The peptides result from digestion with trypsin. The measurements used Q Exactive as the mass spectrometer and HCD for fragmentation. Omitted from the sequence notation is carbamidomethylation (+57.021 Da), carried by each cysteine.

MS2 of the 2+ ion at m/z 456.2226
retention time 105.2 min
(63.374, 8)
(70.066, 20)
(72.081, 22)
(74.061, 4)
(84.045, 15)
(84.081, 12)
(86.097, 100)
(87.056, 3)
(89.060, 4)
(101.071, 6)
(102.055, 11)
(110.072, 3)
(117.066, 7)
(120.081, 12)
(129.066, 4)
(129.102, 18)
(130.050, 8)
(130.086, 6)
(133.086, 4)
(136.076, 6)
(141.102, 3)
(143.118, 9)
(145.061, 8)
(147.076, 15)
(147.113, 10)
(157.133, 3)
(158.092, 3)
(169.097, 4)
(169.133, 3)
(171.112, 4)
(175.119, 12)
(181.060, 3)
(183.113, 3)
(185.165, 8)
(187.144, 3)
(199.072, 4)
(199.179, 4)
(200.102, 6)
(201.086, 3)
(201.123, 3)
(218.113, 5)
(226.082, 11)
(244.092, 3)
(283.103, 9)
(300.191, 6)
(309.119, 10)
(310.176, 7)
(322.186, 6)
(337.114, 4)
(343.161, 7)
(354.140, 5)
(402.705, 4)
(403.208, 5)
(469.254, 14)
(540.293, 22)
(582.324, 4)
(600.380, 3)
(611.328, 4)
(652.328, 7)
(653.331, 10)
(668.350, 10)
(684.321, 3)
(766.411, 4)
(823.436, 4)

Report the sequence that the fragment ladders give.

The uncharged mass of the precursor at m/z 456.2226 (2+) is 910.431 Da.

Beginning at water plus a proton (19.018), read the y ions from the C-terminus:
y1 175.119: +156.101 = R
y2 322.186: +147.067 = F
y3 469.254: +147.068 = F
y4 540.293: +71.039 = A
y5 611.328: +71.035 = A
y6 668.350: +57.022 = G
Gap from the last y ion to MH+: 243.09 = a mass that would fit D + Q, or E + N, or G + W

From these steps alone: <gap 243.09>GAAFFR.

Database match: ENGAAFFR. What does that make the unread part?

EN accounts for the 243.09 gap (calc. 243.086).
Its calculated mass is 910.430 Da, and the precursor gives 910.431.

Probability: 99%
Peak annotations: 175.119 -> y1 +R, 322.186 -> y2 +F, 469.254 -> y3 +F, 540.293 -> y4 +A, 611.328 -> y5 +A, 668.350 -> y6 +G, 244.092 -> b2 +EN, 158.092 -> y1-NH3, 226.082 -> b2-H2O, 283.103 -> b3-H2O, 354.140 -> b4-H2O, 102.055 -> a1, 200.102 -> int. GAA, 84.045 -> imm E-H2O, 87.056 -> imm N, 120.081 -> imm F